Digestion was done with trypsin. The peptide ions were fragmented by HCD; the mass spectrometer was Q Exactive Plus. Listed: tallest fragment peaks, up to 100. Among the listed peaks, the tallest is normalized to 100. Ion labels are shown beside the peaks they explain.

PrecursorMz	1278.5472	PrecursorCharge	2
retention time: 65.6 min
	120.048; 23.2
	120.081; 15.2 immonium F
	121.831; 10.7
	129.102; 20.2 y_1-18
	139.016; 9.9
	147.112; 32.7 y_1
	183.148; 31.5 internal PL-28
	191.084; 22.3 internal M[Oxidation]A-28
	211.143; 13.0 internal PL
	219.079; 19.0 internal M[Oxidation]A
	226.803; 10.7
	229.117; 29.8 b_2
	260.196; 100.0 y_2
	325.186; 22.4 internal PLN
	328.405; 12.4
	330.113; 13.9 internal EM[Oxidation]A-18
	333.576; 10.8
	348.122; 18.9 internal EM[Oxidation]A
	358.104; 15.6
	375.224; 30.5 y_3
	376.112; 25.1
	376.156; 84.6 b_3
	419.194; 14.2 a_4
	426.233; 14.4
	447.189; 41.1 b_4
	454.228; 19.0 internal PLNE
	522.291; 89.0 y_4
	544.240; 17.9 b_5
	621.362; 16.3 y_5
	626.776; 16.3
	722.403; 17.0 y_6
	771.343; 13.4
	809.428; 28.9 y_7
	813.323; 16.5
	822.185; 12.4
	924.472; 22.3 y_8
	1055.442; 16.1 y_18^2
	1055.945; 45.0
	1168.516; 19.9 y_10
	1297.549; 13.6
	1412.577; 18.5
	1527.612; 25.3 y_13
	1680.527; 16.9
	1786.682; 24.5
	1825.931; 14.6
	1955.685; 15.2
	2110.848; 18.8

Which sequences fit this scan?
#1 VEM[Oxidation]APLNEEDDEDEDSTVFDIK	near certain, 99%

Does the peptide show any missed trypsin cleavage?
No site was missed.